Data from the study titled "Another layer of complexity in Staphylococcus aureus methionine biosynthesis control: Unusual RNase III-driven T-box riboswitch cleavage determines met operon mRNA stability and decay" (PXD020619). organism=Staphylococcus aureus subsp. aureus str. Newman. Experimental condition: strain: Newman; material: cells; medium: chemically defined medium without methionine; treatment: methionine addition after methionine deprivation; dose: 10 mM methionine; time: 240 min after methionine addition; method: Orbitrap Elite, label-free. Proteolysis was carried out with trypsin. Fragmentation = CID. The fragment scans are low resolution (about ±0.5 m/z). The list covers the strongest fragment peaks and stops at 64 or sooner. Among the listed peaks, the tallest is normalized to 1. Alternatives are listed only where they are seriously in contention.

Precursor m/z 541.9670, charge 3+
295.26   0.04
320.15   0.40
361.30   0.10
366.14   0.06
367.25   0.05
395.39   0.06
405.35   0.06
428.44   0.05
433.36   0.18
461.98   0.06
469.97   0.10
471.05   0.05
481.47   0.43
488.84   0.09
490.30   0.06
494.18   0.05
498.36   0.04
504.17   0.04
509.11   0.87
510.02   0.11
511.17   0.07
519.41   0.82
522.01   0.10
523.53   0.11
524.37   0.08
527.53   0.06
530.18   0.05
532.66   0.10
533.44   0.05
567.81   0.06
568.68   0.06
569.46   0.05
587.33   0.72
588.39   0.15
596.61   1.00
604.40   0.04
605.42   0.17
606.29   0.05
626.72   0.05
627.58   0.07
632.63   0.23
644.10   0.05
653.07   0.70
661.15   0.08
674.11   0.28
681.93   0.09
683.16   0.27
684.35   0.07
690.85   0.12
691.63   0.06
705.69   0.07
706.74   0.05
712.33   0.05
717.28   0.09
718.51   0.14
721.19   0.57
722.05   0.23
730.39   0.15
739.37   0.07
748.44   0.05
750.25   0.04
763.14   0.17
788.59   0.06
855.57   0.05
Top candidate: (+26)-VGHIGLYRDPETLK [moderate]
Precursor neutral mass: 1622.879 Da
Peak annotations:
596.61	y10(2+)
519.41	b9(2+)
587.33	y5
653.07	y11(2+)
721.19	y12(2+)
481.47	y12(3+)
320.15	b3
674.11	b12-H2O(2+)
683.16	b12(2+)
632.63	b11(2+)
433.36	b4
588.39	y5 13C
730.39	b13-H2O(2+)
361.30	y3
461.98	b8(2+)